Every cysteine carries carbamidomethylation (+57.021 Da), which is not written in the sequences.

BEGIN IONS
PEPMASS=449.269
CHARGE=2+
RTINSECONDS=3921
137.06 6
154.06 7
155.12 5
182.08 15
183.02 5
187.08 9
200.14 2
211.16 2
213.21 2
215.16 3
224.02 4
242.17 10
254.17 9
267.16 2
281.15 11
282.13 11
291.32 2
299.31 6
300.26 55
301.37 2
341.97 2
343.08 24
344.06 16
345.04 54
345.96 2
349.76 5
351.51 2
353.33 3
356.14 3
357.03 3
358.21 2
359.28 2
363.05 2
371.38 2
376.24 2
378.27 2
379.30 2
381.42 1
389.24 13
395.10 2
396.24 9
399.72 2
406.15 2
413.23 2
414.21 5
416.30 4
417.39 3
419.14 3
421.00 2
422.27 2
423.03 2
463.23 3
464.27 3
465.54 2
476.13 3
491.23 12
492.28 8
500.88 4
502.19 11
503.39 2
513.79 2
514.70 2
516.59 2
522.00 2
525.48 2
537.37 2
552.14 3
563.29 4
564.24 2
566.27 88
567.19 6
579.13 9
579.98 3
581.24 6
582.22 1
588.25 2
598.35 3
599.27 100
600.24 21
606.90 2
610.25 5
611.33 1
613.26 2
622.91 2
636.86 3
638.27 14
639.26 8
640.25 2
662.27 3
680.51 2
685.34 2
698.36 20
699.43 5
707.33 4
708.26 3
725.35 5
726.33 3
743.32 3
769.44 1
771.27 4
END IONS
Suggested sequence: QAVPLFSK[+8.0142]
Estimated probability: 99%
Other possibilities: none found
Chemical formula: C36[13C]6H68N8[15N]2O11
Calculated mass: 896.5211 Da
Share of listed intensity explained: 43%
Bond coverage: 6 of 7
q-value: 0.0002
Organism: Homo sapiens
Observed mass: 896.523 Da
Order taken from the database: Q1-A2
Matched peaks:
y1-H2O	137.06
y1	155.12
b2-H2O	182.08
b2	200.14
y2	242.17
b3-H2O	281.15
y5 2+	300.26
b4-H2O	378.27
y3	389.24
b4	396.24
b5-H2O	491.23
y4	502.19
y5	599.27
y5 13C	600.24
b6-H2O	638.27
y6	698.36
y6 13C	699.43
b7-H2O	725.35
b7	743.32

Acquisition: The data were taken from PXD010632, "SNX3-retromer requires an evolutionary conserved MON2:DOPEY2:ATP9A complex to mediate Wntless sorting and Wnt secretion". The sample was sourced from Homo sapiens. Enzyme: trypsin. Precursors were fragmented using CID; instrument: LTQ Orbitrap Velos. MS2 resolution: low (0.5 m/z tolerance).